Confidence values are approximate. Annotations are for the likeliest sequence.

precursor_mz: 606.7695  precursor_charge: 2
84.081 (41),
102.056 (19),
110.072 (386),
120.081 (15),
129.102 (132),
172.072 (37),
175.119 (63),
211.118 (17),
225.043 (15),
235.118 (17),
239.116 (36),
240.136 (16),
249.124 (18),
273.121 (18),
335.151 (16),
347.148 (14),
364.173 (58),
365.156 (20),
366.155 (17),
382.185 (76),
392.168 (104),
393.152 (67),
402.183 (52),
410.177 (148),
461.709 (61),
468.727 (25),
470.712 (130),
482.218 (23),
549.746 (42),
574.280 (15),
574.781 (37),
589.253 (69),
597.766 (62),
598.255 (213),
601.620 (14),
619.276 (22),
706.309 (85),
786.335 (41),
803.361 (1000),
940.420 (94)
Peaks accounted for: 175.119 = y1; 335.151 = y2; 482.218 = y3; 619.276 = y4; 706.309 = y5; 803.361 = y6; 402.183 = y6^2+; 940.420 = y7; 470.712 = y7^2+; 549.746 = y9^2+; 172.072 = b2; 273.121 = b3; 410.177 = b4; 786.335 = y6-NH3; 461.709 = y7-H2O^2+; 392.168 = b4-H2O; 393.152 = b4-NH3; 382.185 = a4; 597.766 = prec-H2O^2+; 598.255 = prec-NH3^2+; 211.118 = internal-TH-CO; 235.118 = internal-HP; 239.116 = internal-TH; 110.072 = imm. H; 120.081 = imm. F
Peptide: NGTHPSHFC[Carbamidomethyl]R - confident
Modifications: carbamidomethylation on C9
Formula: C50H73N19O15S
Calculated mass: 1211.5254 Da
Mass error: -0.8 ppm
Intensity explained: 85%
Cleavages seen: 9 of 9
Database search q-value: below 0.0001
Protein match: 40S ribosomal protein S19a (100113728, A0A7M7G3M2)
Observed mass: 1211.524 Da

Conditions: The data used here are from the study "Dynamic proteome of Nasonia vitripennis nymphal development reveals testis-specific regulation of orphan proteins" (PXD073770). The sample is from Nasonia vitripennis. Proteins were subjected to digestion with trypsin. Instrument | Q Exactive HF.